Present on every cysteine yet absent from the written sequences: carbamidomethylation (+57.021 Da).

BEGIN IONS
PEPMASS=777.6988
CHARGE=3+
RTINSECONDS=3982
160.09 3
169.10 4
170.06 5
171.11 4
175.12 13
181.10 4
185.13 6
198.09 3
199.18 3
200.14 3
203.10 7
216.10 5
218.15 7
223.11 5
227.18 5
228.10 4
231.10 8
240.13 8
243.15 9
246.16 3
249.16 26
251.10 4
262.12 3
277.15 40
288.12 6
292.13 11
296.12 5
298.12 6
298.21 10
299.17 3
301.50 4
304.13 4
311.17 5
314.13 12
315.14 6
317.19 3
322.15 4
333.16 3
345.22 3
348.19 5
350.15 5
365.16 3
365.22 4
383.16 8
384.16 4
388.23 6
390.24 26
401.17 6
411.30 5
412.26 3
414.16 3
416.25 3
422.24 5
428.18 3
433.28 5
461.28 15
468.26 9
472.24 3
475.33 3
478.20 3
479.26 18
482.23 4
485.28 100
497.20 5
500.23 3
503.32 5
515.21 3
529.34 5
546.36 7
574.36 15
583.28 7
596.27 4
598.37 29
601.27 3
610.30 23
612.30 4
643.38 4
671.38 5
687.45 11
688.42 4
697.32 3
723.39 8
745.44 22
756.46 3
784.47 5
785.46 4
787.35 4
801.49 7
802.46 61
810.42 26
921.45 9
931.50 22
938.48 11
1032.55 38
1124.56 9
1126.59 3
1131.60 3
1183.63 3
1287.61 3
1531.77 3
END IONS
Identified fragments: y2-H2O (200.14); y2 (218.15); y5++ (240.13); b3-H2O (304.13); y3-NH3 (348.19); y3 (365.22); y4 (422.24); y5 (479.26); y6 (610.30); y7 (723.39); y8 (810.42); y9-NH3 (921.45); y9 (938.48); y10 (1124.56); y11 (1287.61)
Putative peptide: GTYQSSAVSYYWQSIMGGFAK
ID confidence: almost certain
Elemental formula: C107H151N25O32S
Mass error: +2.9 ppm
Intensity explained: 16%
Precursor neutral mass: 2330.075 Da
Likely also present: LYLLALNPTDSVTEGFLPAAAR (3+, m/z 778.09): y1 (175.12); y2 (246.16); b2 (277.15); y3 (317.19); b3 (390.24); y5 (485.28); b4 (503.32); b5 (574.36); y6 (598.37); b6 (687.45); y7 (745.44); b7 (801.49); y8 (802.46); y9 (931.50); y10 (1032.55); y15 (1531.77)

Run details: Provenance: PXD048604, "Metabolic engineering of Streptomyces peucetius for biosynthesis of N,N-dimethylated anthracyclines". The sample was prepared from Streptomyces peucetius subsp. caesius. The sample was digested using trypsin. Instrument: Q Exactive HF, HCD.